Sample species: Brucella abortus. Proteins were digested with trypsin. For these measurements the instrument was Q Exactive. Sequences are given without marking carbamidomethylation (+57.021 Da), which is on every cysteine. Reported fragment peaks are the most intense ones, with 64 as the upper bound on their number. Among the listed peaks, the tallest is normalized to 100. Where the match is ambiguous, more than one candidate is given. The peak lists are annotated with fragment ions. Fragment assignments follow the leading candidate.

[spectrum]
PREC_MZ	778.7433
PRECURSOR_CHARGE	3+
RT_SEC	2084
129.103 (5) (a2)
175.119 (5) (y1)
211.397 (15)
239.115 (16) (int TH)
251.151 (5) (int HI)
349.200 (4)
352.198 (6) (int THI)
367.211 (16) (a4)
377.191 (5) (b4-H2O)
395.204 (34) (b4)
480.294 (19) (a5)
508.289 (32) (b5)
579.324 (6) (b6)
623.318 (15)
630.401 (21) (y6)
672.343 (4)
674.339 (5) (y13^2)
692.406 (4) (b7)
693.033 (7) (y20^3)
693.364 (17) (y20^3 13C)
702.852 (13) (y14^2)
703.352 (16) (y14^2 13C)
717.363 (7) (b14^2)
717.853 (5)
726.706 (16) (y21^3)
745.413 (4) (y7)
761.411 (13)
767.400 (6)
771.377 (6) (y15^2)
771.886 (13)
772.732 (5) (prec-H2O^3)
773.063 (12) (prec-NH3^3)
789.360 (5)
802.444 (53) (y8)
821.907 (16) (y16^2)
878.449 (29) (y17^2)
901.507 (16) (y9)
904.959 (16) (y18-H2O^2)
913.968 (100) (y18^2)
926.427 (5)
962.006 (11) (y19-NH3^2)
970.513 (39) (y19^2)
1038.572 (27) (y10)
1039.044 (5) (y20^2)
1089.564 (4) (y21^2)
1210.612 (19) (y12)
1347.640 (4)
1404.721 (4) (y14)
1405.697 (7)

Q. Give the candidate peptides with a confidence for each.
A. GVTHIALTHGHGDHVGDTVAIAR (secure, 99%)